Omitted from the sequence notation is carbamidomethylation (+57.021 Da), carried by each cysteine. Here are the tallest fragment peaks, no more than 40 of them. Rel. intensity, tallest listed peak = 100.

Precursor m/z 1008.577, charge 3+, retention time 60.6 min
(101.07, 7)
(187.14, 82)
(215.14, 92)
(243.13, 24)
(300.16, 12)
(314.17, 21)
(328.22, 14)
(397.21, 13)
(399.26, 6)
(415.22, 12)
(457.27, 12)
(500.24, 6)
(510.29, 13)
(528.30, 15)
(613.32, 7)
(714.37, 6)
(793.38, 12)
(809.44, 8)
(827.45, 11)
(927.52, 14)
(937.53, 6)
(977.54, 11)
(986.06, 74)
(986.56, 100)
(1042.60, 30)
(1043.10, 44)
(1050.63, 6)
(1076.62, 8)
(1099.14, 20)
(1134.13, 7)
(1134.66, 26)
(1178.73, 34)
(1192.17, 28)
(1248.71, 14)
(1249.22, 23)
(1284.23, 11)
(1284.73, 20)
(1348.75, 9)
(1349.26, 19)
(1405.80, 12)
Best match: TLIEALDAIIPPERPTDKPLRLPLQDV
Conf.: 90%
Modified residues: none; Elemental formula: C137H231N35O41; Share of listed intensity explained: 88%; Measured neutral mass: 3022.709 Da; Residues the ladder does not order: T1-L2, P12-D17, P19-V27
Fragment annotation: [(101.07, "imm. Q"), (187.14, "a2"), (215.14, "b2"), (243.13, "internal IE"), (300.16, "internal ALD"), (314.17, "internal IEA"), (328.22, "b3"), (457.27, "b4"), (510.29, "b5-H2O"), (528.30, "b5"), (809.44, "b8-H2O"), (827.45, "b8"), (937.53, "y16++"), (977.54, "y17-NH3++"), (986.06, "y17++"), (986.56, "y17++ isotope"), (1042.60, "y18++"), (1043.10, "y18++ isotope"), (1050.63, "y9"), (1099.14, "y19++"), (1134.66, "y20++"), (1178.73, "y10"), (1192.17, "y21++"), (1248.71, "y22++"), (1249.22, "y22++ isotope"), (1284.23, "y23++"), (1284.73, "y23++ isotope"), (1348.75, "y24++"), (1349.26, "y24++ isotope")]

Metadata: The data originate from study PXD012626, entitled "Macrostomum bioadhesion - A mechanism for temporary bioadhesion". This sample is of Macrostomum lignano origin. Sample details: strain: DV1. Protein digestion was performed with trypsin. How were the spectra acquired? On Q Exactive, using HCD.